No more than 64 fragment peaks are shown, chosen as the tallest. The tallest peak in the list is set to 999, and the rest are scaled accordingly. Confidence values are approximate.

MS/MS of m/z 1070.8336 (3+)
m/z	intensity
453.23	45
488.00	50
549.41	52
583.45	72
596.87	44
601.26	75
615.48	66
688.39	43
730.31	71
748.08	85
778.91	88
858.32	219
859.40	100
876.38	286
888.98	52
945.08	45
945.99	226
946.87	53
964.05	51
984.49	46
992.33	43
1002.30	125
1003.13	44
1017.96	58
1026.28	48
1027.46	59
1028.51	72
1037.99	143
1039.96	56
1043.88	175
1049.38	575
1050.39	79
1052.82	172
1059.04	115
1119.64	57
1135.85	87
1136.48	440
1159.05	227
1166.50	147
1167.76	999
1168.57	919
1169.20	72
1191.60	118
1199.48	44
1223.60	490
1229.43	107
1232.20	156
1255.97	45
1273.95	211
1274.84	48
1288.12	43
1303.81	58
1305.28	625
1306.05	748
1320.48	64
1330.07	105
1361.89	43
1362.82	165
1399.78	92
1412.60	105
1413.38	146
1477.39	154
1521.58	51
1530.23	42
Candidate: C[+57.0215]PETLFQPSFIGM[+15.9949]ESAGIHETTYNSIMK[+6.0201] (85%)
Mods: carbamidomethylation on C1, oxidation on M13 and a heavy SILAC label on K28; Elemental formula: C134[13C]6H214N34O46S3; Monoisotopic mass: 3209.4815 Da; Share of listed intensity explained: 39%; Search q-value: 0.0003; Order not shown by the fragments: C1-P2, S9-F10, G12-A16, G17-I18, H19-K28
Fragment annotation:
453.23	45	?
488.00	50	b4+
549.41	52	?
583.45	72	?
596.87	44	?
601.26	75	b5+
615.48	66	y10++
688.39	43	?
730.31	71	b6-H2O+
748.08	85	?
778.91	88	?
858.32	219	b7-H2O+
859.40	100	?
876.38	286	b7+
888.98	52	?
945.08	45	?
945.99	226	y17++
946.87	53	?
964.05	51	?
984.49	46	?
992.33	43	?
1002.30	125	y18++
1003.13	44	?
1017.96	58	?
1026.28	48	?
1027.46	59	?
1028.51	72	?
1037.99	143	?
1039.96	56	?
1043.88	175	?
1049.38	575	?
1050.39	79	?
1052.82	172	?
1059.04	115	?
1119.64	57	y20++
1135.85	87	?
1136.48	440	?
1159.05	227	y21-H2O++
1166.50	147	b21-NH3++ or b21-H2O++
1167.76	999	y21++
1168.57	919	?
1169.20	72	?
1191.60	118	?
1199.48	44	?
1223.60	490	?
1229.43	107	y10+
1232.20	156	y22++
1255.97	45	?
1273.95	211	?
1274.84	48	?
1288.12	43	?
1303.81	58	?
1305.28	625	?
1306.05	748	y23++
1320.48	64	b11+
1330.07	105	?
1361.89	43	?
1362.82	165	?
1399.78	92	y12+
1412.60	105	y25++
1413.38	146	?
1477.39	154	y26++
1521.58	51	?
1530.23	42	?

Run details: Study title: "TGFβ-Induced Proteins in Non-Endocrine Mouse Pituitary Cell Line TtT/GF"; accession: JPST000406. The sample under study is from Mus musculus. Conditions of this sample: strain: TtT/GF; material: cultured cells; silac mix: vehicle (light) and TGFβ (heavy); fraction: fraction 5. Proteins were digested with trypsin. The experiment used LTQ Orbitrap as its mass spectrometer. Low-resolution MS/MS; allow 0.5 m/z on fragment masses.